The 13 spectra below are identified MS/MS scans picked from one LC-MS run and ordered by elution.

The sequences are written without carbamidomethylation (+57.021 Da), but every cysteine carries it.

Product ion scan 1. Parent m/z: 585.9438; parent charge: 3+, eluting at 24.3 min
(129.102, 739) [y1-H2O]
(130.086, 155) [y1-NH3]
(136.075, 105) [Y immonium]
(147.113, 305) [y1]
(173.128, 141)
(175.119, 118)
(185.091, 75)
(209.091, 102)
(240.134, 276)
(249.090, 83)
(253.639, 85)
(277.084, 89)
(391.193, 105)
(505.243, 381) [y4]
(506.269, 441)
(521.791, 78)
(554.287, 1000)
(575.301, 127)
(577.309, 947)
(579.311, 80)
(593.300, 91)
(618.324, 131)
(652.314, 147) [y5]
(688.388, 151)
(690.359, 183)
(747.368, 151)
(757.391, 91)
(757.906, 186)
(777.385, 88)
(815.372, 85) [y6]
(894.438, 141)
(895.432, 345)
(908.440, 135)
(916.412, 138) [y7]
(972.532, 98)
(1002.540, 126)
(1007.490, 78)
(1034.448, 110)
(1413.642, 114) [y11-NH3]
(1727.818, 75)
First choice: STHLYHTTYFPCTK
Match confidence: 90%
Calculated monoisotopic mass: 1754.8086 Da | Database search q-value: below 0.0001 | Protein match: Peroxisomal ATPase PEX1 (SMACR_08047, A0A8S8ZSN9) | Protein positions: 579-592 | Species: Sordaria macrospora | Residues whose order the peaks leave open: S1-T7, P11-T13

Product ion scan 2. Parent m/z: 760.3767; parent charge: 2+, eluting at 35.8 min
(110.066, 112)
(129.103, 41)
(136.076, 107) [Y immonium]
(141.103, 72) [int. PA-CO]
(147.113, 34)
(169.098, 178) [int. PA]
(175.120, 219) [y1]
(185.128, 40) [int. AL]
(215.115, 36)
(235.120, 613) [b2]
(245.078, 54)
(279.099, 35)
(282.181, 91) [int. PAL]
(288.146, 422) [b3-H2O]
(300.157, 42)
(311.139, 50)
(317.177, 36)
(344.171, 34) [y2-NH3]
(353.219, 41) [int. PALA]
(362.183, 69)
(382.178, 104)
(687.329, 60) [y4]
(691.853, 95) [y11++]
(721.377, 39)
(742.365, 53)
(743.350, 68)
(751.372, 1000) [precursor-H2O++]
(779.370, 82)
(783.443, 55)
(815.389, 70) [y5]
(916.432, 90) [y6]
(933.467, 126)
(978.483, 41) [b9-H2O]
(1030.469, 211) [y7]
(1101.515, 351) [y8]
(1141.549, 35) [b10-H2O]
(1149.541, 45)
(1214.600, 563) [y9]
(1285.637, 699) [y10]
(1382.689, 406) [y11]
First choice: HPALANTQYYWR
Match confidence: 99%
Calculated monoisotopic mass: 1518.7368 Da | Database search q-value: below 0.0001 | Protein match: Uncharacterized protein (SMACR_08364, A0A8S8ZQN4) | Protein positions: 188-199 | Species: Sordaria macrospora | Residues whose order the peaks leave open: Y9-W11

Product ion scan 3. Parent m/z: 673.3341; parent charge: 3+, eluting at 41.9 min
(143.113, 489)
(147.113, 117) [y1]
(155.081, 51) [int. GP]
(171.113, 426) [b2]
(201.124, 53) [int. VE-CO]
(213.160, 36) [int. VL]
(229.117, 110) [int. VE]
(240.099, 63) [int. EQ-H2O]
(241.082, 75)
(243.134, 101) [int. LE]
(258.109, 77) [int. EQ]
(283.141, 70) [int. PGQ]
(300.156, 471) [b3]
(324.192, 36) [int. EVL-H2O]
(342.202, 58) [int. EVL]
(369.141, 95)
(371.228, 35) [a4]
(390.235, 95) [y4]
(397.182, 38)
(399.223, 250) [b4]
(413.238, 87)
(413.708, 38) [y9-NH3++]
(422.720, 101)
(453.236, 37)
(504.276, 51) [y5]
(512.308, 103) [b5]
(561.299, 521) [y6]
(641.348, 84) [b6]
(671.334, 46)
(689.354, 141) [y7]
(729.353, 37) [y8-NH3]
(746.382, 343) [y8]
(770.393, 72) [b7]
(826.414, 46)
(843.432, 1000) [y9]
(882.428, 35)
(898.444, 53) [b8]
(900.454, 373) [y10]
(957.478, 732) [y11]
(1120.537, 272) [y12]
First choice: AVEVLEEQYGGPGQGNGSVK
Match confidence: 99%
Calculated monoisotopic mass: 2016.9752 Da | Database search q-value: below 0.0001 | Protein match: Thioredoxin domain-containing protein (SMACR_00107, A0A8S8ZVR6) | Protein positions: 247-266 | Species: Sordaria macrospora | Residues whose order the peaks leave open: A1-V2, G17-V19

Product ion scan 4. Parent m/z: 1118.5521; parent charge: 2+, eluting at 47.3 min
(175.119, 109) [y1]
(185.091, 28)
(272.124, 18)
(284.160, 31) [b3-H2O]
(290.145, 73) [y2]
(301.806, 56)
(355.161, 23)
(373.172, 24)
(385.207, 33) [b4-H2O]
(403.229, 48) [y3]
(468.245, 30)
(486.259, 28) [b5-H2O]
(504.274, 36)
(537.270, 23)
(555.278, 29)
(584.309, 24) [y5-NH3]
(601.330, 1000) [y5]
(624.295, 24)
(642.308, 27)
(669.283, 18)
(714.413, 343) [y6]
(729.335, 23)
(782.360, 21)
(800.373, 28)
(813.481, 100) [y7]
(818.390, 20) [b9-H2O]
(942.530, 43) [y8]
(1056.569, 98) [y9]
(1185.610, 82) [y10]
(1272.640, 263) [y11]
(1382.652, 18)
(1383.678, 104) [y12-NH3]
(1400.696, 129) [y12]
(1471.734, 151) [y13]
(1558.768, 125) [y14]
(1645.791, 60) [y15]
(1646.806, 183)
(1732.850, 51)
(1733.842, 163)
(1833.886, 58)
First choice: LSTTTSSSAQSENEVLPTIDR
Match confidence: 99%
Calculated monoisotopic mass: 2235.0866 Da | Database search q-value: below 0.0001 | Protein match: Cyclase (SMACR_03917, A0A8S9A343) | Protein positions: 138-158 | Species: Sordaria macrospora | Residues whose order the peaks leave open: L1-S6, P17-T18

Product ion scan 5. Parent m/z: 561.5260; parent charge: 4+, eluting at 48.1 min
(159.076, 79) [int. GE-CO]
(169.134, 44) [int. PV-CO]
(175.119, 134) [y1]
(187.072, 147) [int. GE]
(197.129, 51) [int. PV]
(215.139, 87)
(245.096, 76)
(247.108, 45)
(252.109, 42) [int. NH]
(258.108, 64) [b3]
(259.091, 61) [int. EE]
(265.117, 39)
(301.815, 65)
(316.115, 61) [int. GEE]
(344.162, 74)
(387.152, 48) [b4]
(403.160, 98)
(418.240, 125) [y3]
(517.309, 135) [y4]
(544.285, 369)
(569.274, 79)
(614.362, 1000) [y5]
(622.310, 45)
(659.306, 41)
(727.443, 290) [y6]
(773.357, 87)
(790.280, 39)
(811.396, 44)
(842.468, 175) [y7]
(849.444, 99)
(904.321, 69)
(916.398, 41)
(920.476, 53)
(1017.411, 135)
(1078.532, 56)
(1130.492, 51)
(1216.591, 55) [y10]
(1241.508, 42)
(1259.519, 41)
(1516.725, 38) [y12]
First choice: AGEEILNHYCDVDLPVKDR
Match confidence: 99%
Calculated monoisotopic mass: 2242.0688 Da | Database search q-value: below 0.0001 | Protein match: SET domain-containing protein (SMACR_08107, A0A8S8ZB36) | Protein positions: 412-430 | Species: Sordaria macrospora | Residues whose order the peaks leave open: A1-E3, I5-N7, H8-Y9, C10-V12, K17-D18
Another precursor seems to contribute: ELPM[Oxidation]VPGAVNDPQSGR [z=3] - 544.285 = y5; 659.306 = y6; 773.357 = y7; 811.396 = b8

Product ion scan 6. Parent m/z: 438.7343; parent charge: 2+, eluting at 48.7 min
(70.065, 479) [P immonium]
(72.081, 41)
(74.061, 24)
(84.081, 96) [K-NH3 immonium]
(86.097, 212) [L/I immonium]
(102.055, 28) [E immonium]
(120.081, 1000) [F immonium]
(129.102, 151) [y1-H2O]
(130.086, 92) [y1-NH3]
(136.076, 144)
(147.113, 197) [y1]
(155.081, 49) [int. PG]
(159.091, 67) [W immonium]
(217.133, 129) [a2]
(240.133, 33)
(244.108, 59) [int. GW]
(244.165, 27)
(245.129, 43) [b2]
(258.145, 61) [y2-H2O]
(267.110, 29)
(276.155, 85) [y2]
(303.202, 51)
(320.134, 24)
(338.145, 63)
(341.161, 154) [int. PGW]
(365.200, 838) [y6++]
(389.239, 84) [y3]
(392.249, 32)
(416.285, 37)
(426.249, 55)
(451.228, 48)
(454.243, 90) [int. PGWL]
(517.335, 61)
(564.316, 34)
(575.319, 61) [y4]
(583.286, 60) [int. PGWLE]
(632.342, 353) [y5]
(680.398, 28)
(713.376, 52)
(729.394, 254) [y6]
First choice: FPGWLEK
Match confidence: 99%
Calculated monoisotopic mass: 875.4541 Da | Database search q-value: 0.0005 | Protein match: PEX19 protein (SMACR_05585, A0A8S8ZGQ8) | Protein positions: 246-252 | Species: Sordaria macrospora | Residues whose order the peaks leave open: none
Another precursor seems to contribute: EHALLAYTLGVK [z=3] - 267.110 = b2; 303.202 = y3; 338.145 = b3; 416.285 = y4; 451.228 = b4; 517.335 = y5; 564.316 = b5; 680.398 = y6

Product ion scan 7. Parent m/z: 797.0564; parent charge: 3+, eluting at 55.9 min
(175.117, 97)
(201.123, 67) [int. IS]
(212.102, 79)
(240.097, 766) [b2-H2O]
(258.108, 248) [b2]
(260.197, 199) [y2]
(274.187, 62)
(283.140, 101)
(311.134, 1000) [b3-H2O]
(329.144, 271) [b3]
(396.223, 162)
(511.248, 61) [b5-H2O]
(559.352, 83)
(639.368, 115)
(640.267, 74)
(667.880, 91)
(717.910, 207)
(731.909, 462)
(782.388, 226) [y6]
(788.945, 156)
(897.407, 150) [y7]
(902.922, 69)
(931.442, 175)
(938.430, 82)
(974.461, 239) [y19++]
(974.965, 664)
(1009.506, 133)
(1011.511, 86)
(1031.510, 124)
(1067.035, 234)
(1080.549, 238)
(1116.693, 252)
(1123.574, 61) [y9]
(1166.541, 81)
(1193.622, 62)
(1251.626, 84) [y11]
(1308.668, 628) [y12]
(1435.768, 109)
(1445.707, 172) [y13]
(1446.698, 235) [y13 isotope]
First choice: EQAISGSAEAHGGALLDYTEELK
Match confidence: 90%
Calculated monoisotopic mass: 2388.1445 Da | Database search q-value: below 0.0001 | Protein match: Uncharacterized protein (SMACR_03665, A0A8S8ZZV3) | Protein positions: 369-391 | Species: Sordaria macrospora | Residues whose order the peaks leave open: E1-Q2, S5-A10, G13-A14, Y18-E21, L22-K23

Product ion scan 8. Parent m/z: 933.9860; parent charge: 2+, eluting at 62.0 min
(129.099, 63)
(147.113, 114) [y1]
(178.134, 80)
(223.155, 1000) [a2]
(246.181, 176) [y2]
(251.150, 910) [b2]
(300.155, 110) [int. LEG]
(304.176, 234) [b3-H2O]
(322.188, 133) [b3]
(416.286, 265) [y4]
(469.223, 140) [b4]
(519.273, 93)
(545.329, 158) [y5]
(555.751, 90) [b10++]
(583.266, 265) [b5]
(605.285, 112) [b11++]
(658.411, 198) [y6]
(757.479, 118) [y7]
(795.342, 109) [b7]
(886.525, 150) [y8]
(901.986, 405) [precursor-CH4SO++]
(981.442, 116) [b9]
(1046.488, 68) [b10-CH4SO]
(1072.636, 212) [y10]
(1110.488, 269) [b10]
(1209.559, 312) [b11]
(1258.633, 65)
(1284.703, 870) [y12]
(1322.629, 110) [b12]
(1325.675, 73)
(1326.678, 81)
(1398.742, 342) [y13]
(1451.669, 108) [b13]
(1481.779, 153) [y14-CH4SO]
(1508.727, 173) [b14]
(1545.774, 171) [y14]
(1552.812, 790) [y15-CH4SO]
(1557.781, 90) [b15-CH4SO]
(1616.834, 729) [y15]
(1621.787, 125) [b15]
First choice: HIAM[Oxidation]NPDSVEVLEGLVK
Match confidence: 99%
Calculated monoisotopic mass: 1865.9557 Da | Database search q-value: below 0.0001 | Protein match: Uncharacterized protein (SMACR_01567, A0A8S9A1I9) | Protein positions: 539-555 | Species: Sordaria macrospora | Residues whose order the peaks leave open: H1-I2, P6-D7, S8-V9

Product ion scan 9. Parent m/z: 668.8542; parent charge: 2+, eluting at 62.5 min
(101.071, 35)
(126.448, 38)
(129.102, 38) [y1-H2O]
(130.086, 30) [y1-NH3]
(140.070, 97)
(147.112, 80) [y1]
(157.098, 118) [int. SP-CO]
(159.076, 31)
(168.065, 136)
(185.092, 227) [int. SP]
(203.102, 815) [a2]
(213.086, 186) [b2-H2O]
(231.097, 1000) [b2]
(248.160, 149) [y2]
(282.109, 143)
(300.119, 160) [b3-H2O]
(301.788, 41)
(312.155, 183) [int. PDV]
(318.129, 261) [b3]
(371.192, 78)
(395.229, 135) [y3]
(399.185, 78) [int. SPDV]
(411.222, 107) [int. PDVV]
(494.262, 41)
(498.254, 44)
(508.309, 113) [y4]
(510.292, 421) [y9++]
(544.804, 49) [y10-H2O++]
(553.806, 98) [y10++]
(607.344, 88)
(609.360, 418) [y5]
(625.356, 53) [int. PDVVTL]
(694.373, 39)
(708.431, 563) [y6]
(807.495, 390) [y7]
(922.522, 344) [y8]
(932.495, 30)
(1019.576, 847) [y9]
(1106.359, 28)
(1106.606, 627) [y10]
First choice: TESPDVVTLFTK
Match confidence: 99%
Calculated monoisotopic mass: 1335.6922 Da | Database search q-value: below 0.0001 | Protein match: alpha-amylase (SMACR_03618, A0A8S9A1M9) | Protein positions: 200-211 | Species: Sordaria macrospora | Residues whose order the peaks leave open: T1-E2

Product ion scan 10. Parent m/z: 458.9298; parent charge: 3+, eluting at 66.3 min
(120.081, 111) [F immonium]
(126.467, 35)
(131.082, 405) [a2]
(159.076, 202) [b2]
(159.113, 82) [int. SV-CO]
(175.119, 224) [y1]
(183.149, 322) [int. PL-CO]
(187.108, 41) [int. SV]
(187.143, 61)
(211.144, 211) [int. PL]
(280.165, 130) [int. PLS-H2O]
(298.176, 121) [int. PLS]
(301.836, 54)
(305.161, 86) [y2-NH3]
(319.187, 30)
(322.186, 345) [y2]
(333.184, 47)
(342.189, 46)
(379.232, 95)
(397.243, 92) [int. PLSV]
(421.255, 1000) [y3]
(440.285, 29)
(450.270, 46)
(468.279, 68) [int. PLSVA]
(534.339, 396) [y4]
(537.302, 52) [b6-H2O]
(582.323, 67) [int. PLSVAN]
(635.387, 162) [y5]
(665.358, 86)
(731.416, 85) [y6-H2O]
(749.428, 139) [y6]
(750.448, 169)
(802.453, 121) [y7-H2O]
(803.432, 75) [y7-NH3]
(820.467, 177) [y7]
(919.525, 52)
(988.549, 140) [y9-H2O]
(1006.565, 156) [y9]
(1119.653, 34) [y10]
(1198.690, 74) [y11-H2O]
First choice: SAPLSVANTLVFR
Match confidence: 99%
Calculated monoisotopic mass: 1373.7667 Da | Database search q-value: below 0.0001 | Protein match: ER membrane protein complex subunit 7 beta-sandwich domain-containing protein (SMACR_02382, A0A8S8ZPH8) | Protein positions: 67-79 | Species: Sordaria macrospora | Residues whose order the peaks leave open: S1-A2, S5-V6

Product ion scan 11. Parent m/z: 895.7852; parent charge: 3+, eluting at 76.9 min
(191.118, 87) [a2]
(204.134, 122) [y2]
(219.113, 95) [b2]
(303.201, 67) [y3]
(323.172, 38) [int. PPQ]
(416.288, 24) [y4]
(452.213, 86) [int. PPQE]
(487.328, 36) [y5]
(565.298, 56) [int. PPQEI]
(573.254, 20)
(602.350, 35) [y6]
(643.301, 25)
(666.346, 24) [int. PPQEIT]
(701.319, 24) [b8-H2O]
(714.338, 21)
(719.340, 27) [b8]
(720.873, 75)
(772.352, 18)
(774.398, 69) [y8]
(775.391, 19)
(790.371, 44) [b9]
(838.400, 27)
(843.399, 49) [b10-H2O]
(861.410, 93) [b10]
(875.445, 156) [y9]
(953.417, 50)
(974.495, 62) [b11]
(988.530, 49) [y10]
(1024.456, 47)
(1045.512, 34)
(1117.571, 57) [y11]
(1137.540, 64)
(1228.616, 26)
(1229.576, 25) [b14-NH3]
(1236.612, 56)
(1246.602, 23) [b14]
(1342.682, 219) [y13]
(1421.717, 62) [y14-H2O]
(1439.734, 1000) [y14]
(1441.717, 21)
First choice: AFLDGSGAAALASNPPQEITGDDALVGK
Match confidence: 99%
Calculated monoisotopic mass: 2684.3293 Da | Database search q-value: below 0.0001 | Protein match: Imidazole glycerol phosphate synthase hisHF (SMACR_06935, A0A8S8ZRT9) | Protein positions: 203-230 | Species: Sordaria macrospora | Residues whose order the peaks leave open: A1-F2, L3-A8, A12-N14, P16-Q17, G21-D22, G27-K28

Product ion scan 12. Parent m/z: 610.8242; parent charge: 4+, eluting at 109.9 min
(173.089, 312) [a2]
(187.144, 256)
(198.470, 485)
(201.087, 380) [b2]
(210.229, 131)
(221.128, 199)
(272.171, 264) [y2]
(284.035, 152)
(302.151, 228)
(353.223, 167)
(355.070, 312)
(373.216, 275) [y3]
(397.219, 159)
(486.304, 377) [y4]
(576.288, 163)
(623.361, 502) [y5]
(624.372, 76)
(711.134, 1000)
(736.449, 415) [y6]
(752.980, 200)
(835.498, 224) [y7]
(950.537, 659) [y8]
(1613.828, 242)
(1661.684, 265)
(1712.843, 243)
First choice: AEIGETAGDTIATFLDVLHLTPR
Match confidence: 90%
Calculated monoisotopic mass: 2439.2646 Da | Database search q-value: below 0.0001 | Protein match: FACT complex subunit POB3 (SMACR_02295, A0A8S8ZKF7) | Protein positions: 220-242 | Species: Sordaria macrospora | Residues whose order the peaks leave open: A1-E2, I3-L15, P22-R23

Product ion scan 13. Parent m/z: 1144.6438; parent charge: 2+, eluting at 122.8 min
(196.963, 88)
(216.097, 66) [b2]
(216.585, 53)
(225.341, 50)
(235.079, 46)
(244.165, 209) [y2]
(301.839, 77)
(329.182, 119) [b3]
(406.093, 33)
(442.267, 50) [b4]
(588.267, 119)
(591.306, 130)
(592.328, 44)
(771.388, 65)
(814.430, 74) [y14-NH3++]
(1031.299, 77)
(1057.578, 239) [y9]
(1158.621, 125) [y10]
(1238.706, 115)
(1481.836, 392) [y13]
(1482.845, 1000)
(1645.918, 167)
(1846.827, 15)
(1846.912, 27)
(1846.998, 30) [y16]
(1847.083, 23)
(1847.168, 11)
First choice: QSLLTTYPLLTPFIDDIIPK
Match confidence: 90%
Calculated monoisotopic mass: 2287.2715 Da | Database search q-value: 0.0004 | Protein match: Translation machinery-associated protein 20 (SMACR_03761, A0A8S8ZH57) | Protein positions: 24-43 | Species: Sordaria macrospora | Residues whose order the peaks leave open: Q1-S2, T5-Y7, P8-L10, P12-I18, P19-K20

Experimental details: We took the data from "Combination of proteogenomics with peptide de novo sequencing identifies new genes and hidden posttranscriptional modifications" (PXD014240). Species sampled: Sordaria macrospora. Sample conditions: strain: R19027 (wild type); genotype: wild type; genome: PRJNA391581; material: mycelium; time: 7 days; medium: BMM liquid medium; method: trypsin digestion, pH 8. Digest: trypsin.